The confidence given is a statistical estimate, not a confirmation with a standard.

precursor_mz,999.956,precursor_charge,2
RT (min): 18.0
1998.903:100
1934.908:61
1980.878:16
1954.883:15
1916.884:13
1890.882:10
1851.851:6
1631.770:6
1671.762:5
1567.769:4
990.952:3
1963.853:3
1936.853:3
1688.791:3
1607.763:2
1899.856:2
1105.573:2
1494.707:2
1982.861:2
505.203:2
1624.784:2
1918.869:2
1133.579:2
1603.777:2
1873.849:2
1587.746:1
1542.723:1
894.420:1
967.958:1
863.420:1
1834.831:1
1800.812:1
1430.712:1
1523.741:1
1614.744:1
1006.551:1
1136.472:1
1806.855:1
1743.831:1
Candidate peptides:
* TPEERHLNKM(+15.99)QNHGYE (confidence 90%)
Modifications: oxidation on M10; Elemental formula: C83H127N27O29S; Monoisotopic mass: 1997.9014 Da; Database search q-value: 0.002; Organism: Homo sapiens
Ions assigned:
- 505.203: y4
- 967.958: p-CH4SO 2+
- 990.952: p-H2O 2+
- 1105.573: b9
- 1136.472: y9
- 1430.712: b12-CH4SO
- 1494.707: b12
- 1542.723: y12
- 1567.769: b13-CH4SO
- 1603.777: a13
- 1607.763: y13-CH4SO
- 1614.744: b13-NH3
- 1624.784: b14-CH4SO
- 1631.770: b13
- 1671.762: y13
- 1688.791: b14
- 1800.812: y14
- 1834.831: b15-NH3
- 1851.851: b15
- 1998.903: p

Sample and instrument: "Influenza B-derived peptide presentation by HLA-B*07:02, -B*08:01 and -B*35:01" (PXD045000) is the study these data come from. The sample comes from Homo sapiens. Proteolytic digestion was not part of the sample preparation. Instrument of acquisition: Q Exactive.